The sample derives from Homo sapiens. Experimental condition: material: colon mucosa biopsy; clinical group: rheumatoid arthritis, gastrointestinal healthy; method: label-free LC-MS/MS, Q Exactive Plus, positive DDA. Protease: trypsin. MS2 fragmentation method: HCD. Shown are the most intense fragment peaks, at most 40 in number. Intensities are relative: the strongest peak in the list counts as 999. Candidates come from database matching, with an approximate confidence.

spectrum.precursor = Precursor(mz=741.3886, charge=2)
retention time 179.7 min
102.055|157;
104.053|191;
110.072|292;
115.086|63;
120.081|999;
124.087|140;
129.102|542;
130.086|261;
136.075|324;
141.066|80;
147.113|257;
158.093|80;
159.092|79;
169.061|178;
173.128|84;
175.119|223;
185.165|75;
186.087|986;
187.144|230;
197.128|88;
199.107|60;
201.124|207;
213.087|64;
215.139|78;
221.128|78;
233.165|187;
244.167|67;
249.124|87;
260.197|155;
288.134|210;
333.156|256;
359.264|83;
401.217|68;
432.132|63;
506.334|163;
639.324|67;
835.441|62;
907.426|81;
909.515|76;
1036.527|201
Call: ANFLNSN(+0.98)DVFVLK
P(correct): 0.75
Also possible: ANFLN(+0.98)SNDVFVLK [0.25]
Too few site-determining ions to place the modification firmly.
Protein: Villin-1 (VIL1, P09327); Residues: 537-549; Protein's organism: Homo sapiens; Precursor neutral mass: 1480.763 Da
Fragment annotation, assuming the first: 120.08 -> imm F | 186.09 -> b2 | 129.10 -> y1-H2O | 130.09 -> y1-NH3 | 147.11 -> y1 | 333.16 -> b3 | 1036.53 -> y9 | 169.06 -> b2-NH3 | 506.33 -> y4 | 260.20 -> y2 | 359.26 -> y3 | 158.09 -> a2 | 432.13 -> int(NSN(+0.98)D)